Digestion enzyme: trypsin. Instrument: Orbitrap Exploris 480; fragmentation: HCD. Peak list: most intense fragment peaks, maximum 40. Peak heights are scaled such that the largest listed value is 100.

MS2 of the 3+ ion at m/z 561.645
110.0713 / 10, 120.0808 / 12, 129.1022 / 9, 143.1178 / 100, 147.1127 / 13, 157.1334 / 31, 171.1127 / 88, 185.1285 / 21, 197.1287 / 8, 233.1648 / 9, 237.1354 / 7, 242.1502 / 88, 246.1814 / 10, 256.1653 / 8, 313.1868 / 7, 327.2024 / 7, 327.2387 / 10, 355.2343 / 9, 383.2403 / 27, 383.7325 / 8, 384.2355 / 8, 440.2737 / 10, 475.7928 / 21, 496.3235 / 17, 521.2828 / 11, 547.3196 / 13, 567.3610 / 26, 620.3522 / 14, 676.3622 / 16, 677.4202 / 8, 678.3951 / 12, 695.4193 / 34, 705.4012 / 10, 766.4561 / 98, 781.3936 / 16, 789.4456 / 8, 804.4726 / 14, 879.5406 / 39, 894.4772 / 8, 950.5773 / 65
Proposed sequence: VRQPNGELLETTIGR
Confidence: 90%
Modified residues: none | Elemental formula: C71H123N23O24 | Intensity explained: 9% | Cleavages seen: 5 of 14 | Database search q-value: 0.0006 | Neutral mass: 1681.913 Da | Residues whose order the peaks leave open: V1-Q3, P4-E7, T11-R15
What each peak is: 120.0808 b2-NH3++; 384.2355 b3+; 547.3196 y5+; 676.3622 y6+; 781.3936 b7+; 789.4456 y7+; 894.4772 b8+
Apparently also in the isolation window: AVALAQALHVK (2+, m/z 560.85): 147.1127 y1+; 171.1127 b2+; 242.1502 b3+; 246.1814 y2+; 355.2343 b4+; 383.2403 y3+; 496.3235 y4+; 567.3610 y5+; 695.4193 y6+; 766.4561 y7+; 879.5406 y8+; 950.5773 y9+